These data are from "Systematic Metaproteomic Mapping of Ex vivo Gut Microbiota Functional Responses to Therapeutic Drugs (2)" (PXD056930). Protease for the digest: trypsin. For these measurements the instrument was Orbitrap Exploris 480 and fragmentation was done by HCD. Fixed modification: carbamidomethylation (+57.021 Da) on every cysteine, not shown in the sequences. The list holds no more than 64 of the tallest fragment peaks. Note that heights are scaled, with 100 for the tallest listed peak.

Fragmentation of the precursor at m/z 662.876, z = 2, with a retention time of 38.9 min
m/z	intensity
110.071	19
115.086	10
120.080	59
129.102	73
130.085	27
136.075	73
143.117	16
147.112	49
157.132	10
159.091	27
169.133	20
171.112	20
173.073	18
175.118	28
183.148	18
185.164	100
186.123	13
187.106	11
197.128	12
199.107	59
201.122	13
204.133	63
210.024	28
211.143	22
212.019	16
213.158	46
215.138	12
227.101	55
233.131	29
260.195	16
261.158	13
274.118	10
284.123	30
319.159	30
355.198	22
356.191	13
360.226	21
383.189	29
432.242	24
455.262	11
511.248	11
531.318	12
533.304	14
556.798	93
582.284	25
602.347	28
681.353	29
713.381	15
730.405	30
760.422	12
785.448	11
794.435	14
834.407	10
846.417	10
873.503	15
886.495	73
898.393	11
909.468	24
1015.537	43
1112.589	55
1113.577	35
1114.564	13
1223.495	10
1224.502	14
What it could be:
1. VLPEGVQAVIDGK (99%)
Matched intensity: 61%; Measured neutral mass: 1323.737 Da; Order not shown by the fragments: V1-L2, G5-V6
Interpreted peaks:
110.071	19	none
115.086	10	none
120.080	59	none
129.102	73	y1-H2O
130.085	27	y1-NH3
136.075	73	none
143.117	16	int AV-CO
147.112	49	y1
157.132	10	none
159.091	27	none
169.133	20	none
171.112	20	int AV
173.073	18	none
175.118	28	none
183.148	18	int LP-CO
185.164	100	a2
186.123	13	y2-H2O
187.106	11	y2-NH3
197.128	12	none
199.107	59	int PE-CO
201.122	13	none
204.133	63	y2
210.024	28	none
211.143	22	int LP
212.019	16	none
213.158	46	b2
215.138	12	none
227.101	55	int PE
233.131	29	none
260.195	16	none
261.158	13	none
274.118	10	none
284.123	30	int PEG
319.159	30	y3
355.198	22	none
356.191	13	int GVQA
360.226	21	none
383.189	29	int PEGV
432.242	24	y4
455.262	11	none
511.248	11	int PEGVQ
531.318	12	none
533.304	14	none
556.798	93	y11++
582.284	25	int PEGVQA
602.347	28	y6
681.353	29	none
713.381	15	y7-NH3
730.405	30	y7
760.422	12	none
785.448	11	none
794.435	14	b8
834.407	10	none
846.417	10	none
873.503	15	none
886.495	73	y9
898.393	11	none
909.468	24	none
1015.537	43	y10
1112.589	55	y11
1113.577	35	none
1114.564	13	none
1223.495	10	none
1224.502	14	none